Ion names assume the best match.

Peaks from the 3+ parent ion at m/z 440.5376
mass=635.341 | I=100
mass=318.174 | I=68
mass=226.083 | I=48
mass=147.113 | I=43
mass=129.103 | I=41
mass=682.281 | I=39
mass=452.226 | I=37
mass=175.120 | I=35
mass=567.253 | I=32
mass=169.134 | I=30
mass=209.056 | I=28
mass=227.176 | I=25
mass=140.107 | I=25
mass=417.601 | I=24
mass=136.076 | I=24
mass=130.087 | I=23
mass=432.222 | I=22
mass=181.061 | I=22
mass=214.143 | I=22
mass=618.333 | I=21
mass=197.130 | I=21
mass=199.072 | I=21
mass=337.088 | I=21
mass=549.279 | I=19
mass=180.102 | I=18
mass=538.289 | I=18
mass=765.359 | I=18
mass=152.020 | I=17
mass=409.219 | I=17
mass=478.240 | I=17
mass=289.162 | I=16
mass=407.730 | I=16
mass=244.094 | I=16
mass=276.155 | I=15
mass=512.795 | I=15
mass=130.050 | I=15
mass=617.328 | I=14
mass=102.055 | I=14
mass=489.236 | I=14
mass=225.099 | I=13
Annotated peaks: [(136.076, "Y immonium"), (175.120, "y1"), (225.099, "b2"), (289.162, "y2"), (409.219, "b3"), (452.226, "y3"), (478.240, "b4-H2O"), (549.279, "b5-H2O"), (567.253, "y4"), (682.281, "y5")]
Top hit: SHK[Propionyl]SAADDYNR (confidence 90%)
Modified residues: propionylation on K3
Intensity explained: 24%
Cleavages seen: 7 of 10
Species: Homo sapiens
Neutral mass: 1318.591 Da

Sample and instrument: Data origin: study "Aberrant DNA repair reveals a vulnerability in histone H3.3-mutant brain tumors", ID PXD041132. Origin (species): Homo sapiens. Sample details: strain: U2OS; material: cells (histone gel bands from total extract). Digestion: trypsin. The instrument was Q Exactive HF, and the fragmentation method was HCD.